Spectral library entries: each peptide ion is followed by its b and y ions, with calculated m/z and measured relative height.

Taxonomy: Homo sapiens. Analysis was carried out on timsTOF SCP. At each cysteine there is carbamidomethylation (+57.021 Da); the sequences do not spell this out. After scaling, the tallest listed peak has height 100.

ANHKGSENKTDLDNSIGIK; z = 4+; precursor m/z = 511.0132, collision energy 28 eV
260.197 26 y2
317.218 52 y3
419.694 59 b8^2
430.302 46 y4
451.241 24 b4
483.741 69 b9^2
487.761 18 y9^2
508.263 21 b5
517.334 40 y5
534.265 72 b10^2
591.779 39 b11^2
602.333 31 y11^2
631.377 96 y6
648.321 100 b12^2
659.354 88 y12^2
705.834 36 b13^2
724.337 46 b7
746.404 59 y7
806.372 31 b15^2
859.488 31 y8
1075.563 13 y10

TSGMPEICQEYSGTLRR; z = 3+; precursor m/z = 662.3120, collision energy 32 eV
246.108 39 b3
377.149 51 b4
426.738 73 y7^2
603.244 35 b6
635.304 100 y10^2
691.846 25 y11^2
756.367 49 y12^2
804.894 62 y13^2
852.469 47 y7
898.925 45 y15^2
942.441 39 y16^2

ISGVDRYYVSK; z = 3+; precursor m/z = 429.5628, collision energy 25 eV
234.145 5 y2
333.213 40 y3
465.738 20 y7^2
496.277 33 y4
543.783 59 y9^2
587.299 100 y10^2
659.340 51 y5
930.468 46 y7
1086.558 5 y9

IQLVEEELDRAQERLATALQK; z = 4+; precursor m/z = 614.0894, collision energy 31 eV
242.150 100 b2
275.171 49 y2
355.234 34 b3
454.302 35 b4
459.293 53 y4
613.325 26 b10^2
692.905 54 y12^2
712.388 11 b6
744.461 39 y7
841.430 29 b7
871.481 40 y15^2
936.003 45 y16^2
1033.547 38 b18^2

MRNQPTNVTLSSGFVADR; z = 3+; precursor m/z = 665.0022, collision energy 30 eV
290.146 44 y2
419.706 67 y8^2
421.701 61 b7^2
460.251 80 y4
471.235 62 b8^2
521.759 58 b9^2
578.301 64 b10^2
607.320 43 y5
664.341 56 y6
665.333 48 b12^2
728.351 60 b6
732.378 40 y14^2
751.373 12 y7
838.405 100 y8
842.394 21 b7
941.462 37 b8
951.489 32 y9
1042.510 73 b9
1052.537 37 y10

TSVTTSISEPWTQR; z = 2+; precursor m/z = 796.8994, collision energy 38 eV
389.203 100 b4
404.225 50 y3
687.357 77 y5
777.399 46 b8
903.432 62 y7
1204.596 34 y10
1305.643 76 y11